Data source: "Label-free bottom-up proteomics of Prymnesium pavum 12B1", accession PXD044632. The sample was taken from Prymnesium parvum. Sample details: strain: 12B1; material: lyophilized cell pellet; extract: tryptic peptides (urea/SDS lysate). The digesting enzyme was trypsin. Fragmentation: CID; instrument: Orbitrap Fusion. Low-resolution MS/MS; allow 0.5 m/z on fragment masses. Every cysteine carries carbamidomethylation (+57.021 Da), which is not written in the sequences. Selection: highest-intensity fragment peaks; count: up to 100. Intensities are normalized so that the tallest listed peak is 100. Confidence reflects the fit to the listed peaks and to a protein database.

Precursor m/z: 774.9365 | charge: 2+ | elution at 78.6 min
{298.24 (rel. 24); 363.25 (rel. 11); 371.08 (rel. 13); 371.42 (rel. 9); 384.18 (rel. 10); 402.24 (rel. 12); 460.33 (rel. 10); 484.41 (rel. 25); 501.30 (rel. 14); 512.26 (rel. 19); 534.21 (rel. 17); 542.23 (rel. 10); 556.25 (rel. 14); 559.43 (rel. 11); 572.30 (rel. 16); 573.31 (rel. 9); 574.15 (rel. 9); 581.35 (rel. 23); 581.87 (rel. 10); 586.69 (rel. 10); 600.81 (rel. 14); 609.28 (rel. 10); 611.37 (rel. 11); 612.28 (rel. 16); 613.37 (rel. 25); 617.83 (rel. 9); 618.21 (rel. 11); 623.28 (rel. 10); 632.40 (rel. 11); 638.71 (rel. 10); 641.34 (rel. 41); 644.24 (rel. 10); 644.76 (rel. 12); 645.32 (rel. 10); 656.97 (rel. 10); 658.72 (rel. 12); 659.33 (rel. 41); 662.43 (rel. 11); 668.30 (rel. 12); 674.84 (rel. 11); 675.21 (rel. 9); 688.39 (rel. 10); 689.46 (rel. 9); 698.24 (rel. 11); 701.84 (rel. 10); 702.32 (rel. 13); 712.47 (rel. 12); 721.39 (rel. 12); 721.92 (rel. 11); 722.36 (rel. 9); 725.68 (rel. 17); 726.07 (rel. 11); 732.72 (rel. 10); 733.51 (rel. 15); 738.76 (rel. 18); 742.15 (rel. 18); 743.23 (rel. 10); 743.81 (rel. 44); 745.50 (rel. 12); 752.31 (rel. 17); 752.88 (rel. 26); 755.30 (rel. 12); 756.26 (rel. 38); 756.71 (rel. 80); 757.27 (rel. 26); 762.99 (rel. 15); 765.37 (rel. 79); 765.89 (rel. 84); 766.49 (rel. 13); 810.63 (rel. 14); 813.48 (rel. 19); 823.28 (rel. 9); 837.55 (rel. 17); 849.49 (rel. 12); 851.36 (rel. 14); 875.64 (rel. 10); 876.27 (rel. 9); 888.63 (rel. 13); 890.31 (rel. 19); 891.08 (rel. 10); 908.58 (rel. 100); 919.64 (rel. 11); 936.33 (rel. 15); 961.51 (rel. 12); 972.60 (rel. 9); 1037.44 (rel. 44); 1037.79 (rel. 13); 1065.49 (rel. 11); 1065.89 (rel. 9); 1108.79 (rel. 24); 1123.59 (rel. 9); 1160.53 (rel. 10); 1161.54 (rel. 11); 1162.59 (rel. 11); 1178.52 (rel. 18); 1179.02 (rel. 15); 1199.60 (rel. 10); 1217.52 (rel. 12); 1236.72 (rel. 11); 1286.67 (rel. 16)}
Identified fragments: y(8)+ (908.58), parent-H2O++ (765.89), y(9)+ (1037.44), b(6)+ (641.34), y(4)+ (484.41), y(5)+ or a(6)+ (613.37), y(10)+ (1108.79), b(5)+ (512.26), b(11)+ (1178.52), b(8)+ (837.55), y(3)+ (371.08), y(6)+ (712.47), b(7)-NH3+ (721.39), b(10)+ (1065.49), y(11)+ (1236.72), b(6)-H2O+ (623.28)
Shortlist: {"LAQQAEPVVELPVR": 0.99}
PTMs: none; Formula: C69H117N19O21; Monoisotopic mass: 1547.8671 Da; Error: -5.6 ppm; Intensity explained: 27%; Bond coverage: 7 of 13; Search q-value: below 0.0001; Protein: PABC domain-containing protein (AB1Y20_001786, A0AB34K961); Protein positions: 1737-1750; Neutral mass: 1547.858 Da; Order not fixed by the main ion series: L1-Q3, P7-V8, V9-E10, P12-R14